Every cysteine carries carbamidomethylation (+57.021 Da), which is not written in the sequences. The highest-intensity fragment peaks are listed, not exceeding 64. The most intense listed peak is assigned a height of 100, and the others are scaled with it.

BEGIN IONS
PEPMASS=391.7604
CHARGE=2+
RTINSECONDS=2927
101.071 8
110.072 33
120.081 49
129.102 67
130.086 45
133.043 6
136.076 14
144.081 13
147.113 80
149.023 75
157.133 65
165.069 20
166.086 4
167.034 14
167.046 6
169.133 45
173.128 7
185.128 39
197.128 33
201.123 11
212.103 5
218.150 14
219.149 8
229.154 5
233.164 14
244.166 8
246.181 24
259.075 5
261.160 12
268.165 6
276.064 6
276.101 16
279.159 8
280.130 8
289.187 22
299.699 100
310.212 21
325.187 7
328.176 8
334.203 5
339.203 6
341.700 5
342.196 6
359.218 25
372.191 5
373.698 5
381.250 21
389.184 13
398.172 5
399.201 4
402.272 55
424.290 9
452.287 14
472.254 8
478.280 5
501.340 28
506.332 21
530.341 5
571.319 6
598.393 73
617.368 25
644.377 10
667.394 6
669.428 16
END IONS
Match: IAPVLAAK [0.99]
Share of listed intensity explained: 58%; Backbone bonds with an ion: 7 of 7; Organism: Homo sapiens; Termini: one end was not made by the enzyme
Assigned peaks: y1-H2O = 129.102 | y1-NH3 = 130.086 | y1 = 147.113 | a2 = 157.133 | PV-CO internal = 169.133 | b2 = 185.128 | PV internal = 197.128 | y2-NH3 = 201.123 | y2 = 218.150 | APV internal = 268.165 | y3 = 289.187 | y6++ = 299.699 | PVL internal = 310.212 | b4 = 381.250 | y4 = 402.272 | PVLAA internal = 452.287 | y5 = 501.340 | y6 = 598.393 | y7 = 669.428

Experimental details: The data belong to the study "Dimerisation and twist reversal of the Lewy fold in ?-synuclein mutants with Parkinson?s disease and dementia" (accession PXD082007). Sample source (organism): Homo sapiens. Conditions of this sample: material: brain; extract: sarkosyl-insoluble fraction; method: label-free LC-MS/MS, Q Exactive Plus. Proteins were subjected to digestion with trypsin. Peptide fragmentation: HCD.